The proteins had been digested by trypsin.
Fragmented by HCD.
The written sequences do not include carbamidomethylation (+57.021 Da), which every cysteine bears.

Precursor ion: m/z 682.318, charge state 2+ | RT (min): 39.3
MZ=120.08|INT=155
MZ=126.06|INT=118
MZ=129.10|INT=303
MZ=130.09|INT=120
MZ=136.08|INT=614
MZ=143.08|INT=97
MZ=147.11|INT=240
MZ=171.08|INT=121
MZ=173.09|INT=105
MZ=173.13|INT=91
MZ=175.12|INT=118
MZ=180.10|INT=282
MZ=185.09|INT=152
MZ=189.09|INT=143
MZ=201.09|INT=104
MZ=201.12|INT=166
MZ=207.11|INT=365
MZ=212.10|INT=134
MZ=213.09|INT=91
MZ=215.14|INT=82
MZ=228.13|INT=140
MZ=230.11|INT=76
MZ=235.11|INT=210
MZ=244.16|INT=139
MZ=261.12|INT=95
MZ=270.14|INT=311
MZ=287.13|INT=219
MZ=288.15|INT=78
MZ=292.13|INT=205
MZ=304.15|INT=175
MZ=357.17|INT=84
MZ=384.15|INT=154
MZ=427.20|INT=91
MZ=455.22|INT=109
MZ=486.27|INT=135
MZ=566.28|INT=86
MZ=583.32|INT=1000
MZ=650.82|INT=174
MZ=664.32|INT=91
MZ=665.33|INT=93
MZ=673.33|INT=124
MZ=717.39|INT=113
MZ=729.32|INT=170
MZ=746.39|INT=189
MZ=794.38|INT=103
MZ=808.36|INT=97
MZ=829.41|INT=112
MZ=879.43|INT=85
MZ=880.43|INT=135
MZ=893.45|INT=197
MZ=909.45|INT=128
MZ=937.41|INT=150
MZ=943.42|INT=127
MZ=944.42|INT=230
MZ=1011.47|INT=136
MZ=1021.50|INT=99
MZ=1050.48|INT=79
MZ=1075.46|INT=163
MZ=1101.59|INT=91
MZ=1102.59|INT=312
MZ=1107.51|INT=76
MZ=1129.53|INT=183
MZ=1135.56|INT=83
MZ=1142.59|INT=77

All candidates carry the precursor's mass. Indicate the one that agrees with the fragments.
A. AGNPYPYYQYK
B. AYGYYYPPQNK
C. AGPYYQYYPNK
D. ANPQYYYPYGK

Candidate B, AYGYYYPPQNK.

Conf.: near certain
Explained peaks: {"583.32": "y5", "136.08": "imm. Y", "207.11": "a2", "129.10": "y1-H2O", "147.11": "y1", "235.11": "b2", "292.13": "b3", "746.39": "y6", "1129.53": "y9", "384.15": "YGY internal", "486.27": "y4", "909.45": "y7", "130.09": "y1-NH3"}